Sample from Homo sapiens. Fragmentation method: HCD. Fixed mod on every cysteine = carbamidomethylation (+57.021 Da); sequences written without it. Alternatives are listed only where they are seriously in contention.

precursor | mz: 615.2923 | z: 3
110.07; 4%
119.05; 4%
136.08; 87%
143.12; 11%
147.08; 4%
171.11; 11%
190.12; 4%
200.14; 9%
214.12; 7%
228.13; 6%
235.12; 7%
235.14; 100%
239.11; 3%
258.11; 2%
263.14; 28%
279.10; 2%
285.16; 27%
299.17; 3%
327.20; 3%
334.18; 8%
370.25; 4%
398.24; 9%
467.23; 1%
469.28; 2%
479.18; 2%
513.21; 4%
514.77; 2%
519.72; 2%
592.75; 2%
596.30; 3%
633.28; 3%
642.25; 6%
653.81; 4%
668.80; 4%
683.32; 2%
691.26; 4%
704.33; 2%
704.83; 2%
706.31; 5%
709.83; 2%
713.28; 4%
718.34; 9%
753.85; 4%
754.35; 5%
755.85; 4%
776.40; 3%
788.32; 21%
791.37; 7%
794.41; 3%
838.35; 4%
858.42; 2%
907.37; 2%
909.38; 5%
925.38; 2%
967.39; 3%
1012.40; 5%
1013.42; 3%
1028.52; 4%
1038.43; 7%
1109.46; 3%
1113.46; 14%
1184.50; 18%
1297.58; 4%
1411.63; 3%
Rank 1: YVAVNLATSHPHYDEAG
Estimated confidence: 0.99
Competing matches: none in contention
Modified residues: none; Theoretical neutral mass: 1842.8537 Da; Precursor mass error: +0.8 ppm; Explained intensity: 81%; Protein match: Beta,beta-carotene 15,15'-dioxygenase (BCO1, Q9HAY6); Observed mass: 1842.855 Da; Order not fixed by the main ion series: Y1-V2, H12-E15, A16-G17
Peak labels: y2 = 147.08, y6 = 691.26, y7 = 788.32, y8 = 925.38, y9 = 1012.40, y10 = 1113.46, y11 = 1184.50, y11(2+) = 592.75, y12 = 1297.58, y13 = 1411.63, y13(2+) = 706.31, y14(2+) = 755.85, y15(2+) = 791.37, b2 = 263.14, b3 = 334.18, y3-H2O = 258.11, y8-H2O = 907.37, a2 = 235.14, internal-VA-CO = 143.12, internal-VA = 171.11, internal-NL-CO = 200.14, internal-VN = 214.12, internal-NL = 228.13, internal-HP = 235.12, internal-YD = 279.10, internal-AVN = 285.16, internal-NLA = 299.17, internal-VNL = 327.20, internal-AVNL = 398.24, internal-YDEA = 479.18, internal-PHYD = 513.21, internal-PHYDE = 642.25, immonium H = 110.07, immonium Y = 136.08